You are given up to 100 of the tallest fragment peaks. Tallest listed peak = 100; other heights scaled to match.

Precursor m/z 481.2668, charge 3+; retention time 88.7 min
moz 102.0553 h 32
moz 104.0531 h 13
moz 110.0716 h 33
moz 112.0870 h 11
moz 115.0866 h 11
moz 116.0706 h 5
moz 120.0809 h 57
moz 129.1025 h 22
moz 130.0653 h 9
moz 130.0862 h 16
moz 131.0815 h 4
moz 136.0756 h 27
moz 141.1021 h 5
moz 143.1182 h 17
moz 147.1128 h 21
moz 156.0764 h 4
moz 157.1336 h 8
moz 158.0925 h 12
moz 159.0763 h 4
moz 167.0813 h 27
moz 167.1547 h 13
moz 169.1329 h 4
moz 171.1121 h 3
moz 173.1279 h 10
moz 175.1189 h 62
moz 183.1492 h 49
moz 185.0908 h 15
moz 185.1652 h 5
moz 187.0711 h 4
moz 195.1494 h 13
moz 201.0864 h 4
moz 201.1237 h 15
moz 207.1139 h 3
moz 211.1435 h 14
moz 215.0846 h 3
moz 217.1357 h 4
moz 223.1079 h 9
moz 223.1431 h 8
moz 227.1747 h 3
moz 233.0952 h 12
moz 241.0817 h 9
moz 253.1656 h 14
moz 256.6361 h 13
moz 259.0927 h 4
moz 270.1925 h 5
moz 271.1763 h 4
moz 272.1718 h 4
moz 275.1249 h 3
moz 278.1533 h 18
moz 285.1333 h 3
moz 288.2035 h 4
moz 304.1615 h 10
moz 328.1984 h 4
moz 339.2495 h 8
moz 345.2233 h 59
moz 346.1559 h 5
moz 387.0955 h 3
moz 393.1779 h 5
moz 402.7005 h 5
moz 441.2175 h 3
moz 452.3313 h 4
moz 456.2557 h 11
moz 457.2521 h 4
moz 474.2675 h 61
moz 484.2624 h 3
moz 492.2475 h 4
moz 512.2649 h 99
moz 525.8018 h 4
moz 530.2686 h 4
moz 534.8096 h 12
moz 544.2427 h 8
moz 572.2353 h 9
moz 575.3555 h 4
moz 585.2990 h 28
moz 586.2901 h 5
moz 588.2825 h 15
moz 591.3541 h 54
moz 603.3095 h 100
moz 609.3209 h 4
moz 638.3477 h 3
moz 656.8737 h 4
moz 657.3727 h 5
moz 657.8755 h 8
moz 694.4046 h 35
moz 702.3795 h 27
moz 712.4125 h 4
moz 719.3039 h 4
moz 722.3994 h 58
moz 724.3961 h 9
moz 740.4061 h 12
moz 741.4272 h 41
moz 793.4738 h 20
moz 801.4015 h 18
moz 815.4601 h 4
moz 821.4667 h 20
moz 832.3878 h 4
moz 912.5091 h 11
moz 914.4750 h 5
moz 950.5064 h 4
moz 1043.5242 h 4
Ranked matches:
1) EMLRPLVEEGLR - 0.99
Formula: C62H108N18O19S; Monoisotopic mass: 1440.7759 Da; Protein match: Delta-aminolevulinic acid dehydratase (ALAD, P13716); Residues: 63-74; Precursor neutral mass: 1440.779 Da
Fragment ions: y1 +R (175.1189), y2 +L (288.2035), y3 +G (345.2233), y4 +E (474.2675), y5 +E (603.3095), y6 +V (702.3795), y7 +L (815.4601), y8 +P (912.5091), y9 2+ +R (534.8096), y10 2+ +L (591.3541), y11 2+ +M (656.8737), b4 (530.2686), b6 +PL (740.4061), y1-NH3 (158.0925), y2-H2O (270.1925), y2-NH3 (271.1763), y3-NH3 (328.1984), y4-H2O (456.2557), y5-H2O (585.2990), y5-NH3 (586.2901), y9-H2O 2+ (525.8018), b4-H2O (512.2649), b4-H2O 2+ (256.6361), b5-H2O (609.3209), b6-H2O (722.3994), b7-H2O (821.4667), b8-H2O (950.5064), a1 (102.0553), a2 (233.0952), a6 (712.4125), internal GL-CO (143.1182), internal EG-CO (159.0763), internal GL (171.1121), internal PL-CO (183.1492), internal EG (187.0711), internal PL (211.1435), internal EE-H2O (241.0817), internal EE (259.0927), immonium M (104.0531), immonium R-NH3 (112.0870), y11 2+ isotope (657.3727)

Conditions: The biological source of the sample is Homo sapiens. Recorded for this sample: method: Q Exactive, LC-MS/MS. Peptide fragmentation: HCD.